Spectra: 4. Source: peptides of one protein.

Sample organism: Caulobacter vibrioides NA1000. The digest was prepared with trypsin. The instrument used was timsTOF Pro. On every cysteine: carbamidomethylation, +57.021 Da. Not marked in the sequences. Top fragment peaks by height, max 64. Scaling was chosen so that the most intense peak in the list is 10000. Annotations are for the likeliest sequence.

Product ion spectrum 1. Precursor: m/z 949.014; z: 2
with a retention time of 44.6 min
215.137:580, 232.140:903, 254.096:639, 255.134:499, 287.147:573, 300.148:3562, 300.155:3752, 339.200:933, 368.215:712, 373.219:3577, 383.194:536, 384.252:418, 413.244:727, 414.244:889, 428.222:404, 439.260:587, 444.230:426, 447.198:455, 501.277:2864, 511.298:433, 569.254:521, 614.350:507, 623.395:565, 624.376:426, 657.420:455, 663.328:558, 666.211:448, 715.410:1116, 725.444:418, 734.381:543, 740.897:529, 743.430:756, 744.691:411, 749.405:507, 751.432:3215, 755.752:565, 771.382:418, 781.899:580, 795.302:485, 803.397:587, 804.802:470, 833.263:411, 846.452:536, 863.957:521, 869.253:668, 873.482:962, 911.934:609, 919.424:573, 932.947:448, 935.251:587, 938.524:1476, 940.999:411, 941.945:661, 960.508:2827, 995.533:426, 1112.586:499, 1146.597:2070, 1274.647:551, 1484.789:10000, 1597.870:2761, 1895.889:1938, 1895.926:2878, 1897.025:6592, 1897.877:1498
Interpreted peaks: 373.22 is y3+ +PTR; 501.28 is y4+ +Q; 715.41 is y6+ +TL; 873.48 is y8+ +SA; 960.51 is y9+ +S; 1146.60 is y10+ +W; 1274.65 is y11+ +Q; 1484.79 is y13+ +PL; 1597.87 is y14+ +L; 863.96 is y15++ +E; 300.16 is b3+ +GIE; 413.24 is b4+ +L; 751.43 is b7+ +PLQ; 734.38 is y13-NH3++; 1897.03 is p+; 215.14 is TL internal; 339.20 is PLQ internal
Putative peptide: GIELPLQWSSATLQPTR - very strong

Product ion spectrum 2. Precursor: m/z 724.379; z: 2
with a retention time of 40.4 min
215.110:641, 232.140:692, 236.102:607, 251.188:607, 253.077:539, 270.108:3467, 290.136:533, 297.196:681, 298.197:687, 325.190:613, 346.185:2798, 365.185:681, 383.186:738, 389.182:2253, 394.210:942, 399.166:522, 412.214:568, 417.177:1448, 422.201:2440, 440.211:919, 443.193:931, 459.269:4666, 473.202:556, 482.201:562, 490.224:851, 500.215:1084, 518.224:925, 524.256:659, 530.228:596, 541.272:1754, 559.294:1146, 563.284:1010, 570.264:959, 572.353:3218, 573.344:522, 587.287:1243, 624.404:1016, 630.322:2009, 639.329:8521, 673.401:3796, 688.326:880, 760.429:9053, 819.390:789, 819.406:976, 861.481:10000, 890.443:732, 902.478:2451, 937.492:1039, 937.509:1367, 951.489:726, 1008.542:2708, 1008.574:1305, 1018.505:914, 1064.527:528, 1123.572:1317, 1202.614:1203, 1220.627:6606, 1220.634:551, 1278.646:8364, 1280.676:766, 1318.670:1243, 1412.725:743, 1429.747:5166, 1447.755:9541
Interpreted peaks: 232.14 is y2+ +GR; 346.19 is y3+ +N; 459.27 is y4+ +L; 572.35 is y5+ +L; 673.40 is y6+ +T; 760.43 is y7+ +S; 861.48 is y8+ +T; 1008.54 is y9+ +F; 1123.57 is y10+ +D; 1220.63 is y11+ +P; 639.33 is y12++ +G; 325.19 is b4+; 440.21 is b5+ +D; 587.29 is b6+ +F; 688.33 is b7+ +T; 1202.61 is y11-H2O+; 630.32 is y12-H2O++; 422.20 is b5-H2O+; 1447.76 is p+; 270.11 is GPD internal; 290.14 is TST internal; 417.18 is GPDF internal
Putative peptide: GLGPDFTSTLLNGR - very strong

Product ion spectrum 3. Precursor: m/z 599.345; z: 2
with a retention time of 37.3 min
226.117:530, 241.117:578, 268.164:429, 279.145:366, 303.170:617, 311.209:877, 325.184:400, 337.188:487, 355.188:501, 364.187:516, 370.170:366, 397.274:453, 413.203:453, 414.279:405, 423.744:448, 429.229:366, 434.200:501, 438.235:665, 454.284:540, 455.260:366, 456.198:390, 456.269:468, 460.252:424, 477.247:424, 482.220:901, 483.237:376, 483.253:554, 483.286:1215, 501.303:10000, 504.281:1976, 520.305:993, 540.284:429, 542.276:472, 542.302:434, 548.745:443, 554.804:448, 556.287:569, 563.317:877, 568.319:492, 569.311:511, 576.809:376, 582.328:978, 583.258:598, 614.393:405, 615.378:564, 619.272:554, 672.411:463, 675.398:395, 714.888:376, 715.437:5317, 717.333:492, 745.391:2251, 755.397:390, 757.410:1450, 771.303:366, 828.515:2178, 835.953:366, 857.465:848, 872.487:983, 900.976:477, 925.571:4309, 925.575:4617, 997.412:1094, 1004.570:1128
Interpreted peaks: 501.30 is y5+; 614.39 is y6+ +I; 715.44 is y7+ +T; 828.52 is y8+ +I; 925.57 is y9+ +P; 520.31 is y10++ +N; 370.17 is b4+; 483.25 is b5+ +I; 483.29 is y5-H2O+; 454.28 is y9-H2O++; 455.26 is a5+; 268.16 is IPG internal; 325.18 is NPI internal
Putative peptide: GTNPITIPGLSK - very strong

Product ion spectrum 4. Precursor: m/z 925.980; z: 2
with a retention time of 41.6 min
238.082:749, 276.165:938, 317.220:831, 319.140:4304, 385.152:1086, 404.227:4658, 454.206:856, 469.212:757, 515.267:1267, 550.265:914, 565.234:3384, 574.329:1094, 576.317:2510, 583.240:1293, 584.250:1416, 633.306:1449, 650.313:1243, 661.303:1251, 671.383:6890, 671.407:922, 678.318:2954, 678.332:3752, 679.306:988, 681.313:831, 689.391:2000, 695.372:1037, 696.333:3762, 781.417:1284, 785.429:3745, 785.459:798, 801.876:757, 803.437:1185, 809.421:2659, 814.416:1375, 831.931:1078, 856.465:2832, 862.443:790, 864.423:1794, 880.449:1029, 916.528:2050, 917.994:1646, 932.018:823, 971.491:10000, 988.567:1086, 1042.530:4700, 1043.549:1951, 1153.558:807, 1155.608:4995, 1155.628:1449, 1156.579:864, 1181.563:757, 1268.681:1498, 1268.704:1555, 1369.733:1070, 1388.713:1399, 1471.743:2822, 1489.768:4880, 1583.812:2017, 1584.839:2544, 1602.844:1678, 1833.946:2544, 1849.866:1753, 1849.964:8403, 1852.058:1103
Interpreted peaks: 276.17 is y2+ +TR; 404.23 is y3+ +Q; 574.33 is y5+ +AV; 671.38 is y6+ +P; 785.43 is y7+ +N; 856.47 is y8+ +A; 971.49 is y9+ +D; 1042.53 is y10+ +A; 1155.61 is y11+ +I; 1268.70 is y12+ +L; 1369.73 is y13+ +T; 319.14 is b3+ +NGF; 583.24 is b5+ +YT; 696.33 is b6+ +L; 809.42 is b7+ +I; 880.45 is b8+ +A; 831.93 is y15-NH3++; 565.23 is b5-H2O+; 678.32 is b6-H2O+; 679.31 is b6-NH3+; 862.44 is b8-H2O+
Putative peptide: NGFYTLIADANPAVQTR - very strong

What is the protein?
TonB-dependent maltose outer membrane transporter malA (malA, A0A0H3C8W8).

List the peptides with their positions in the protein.
GLGPDFTSTLLNGR (112-125), GIELPLQWSSATLQPTR (303-319), NGFYTLIADANPAVQTR (540-556), GTNPITIPGLSK (803-814).

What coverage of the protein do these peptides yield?
A total of 60 of 921 residues (7%).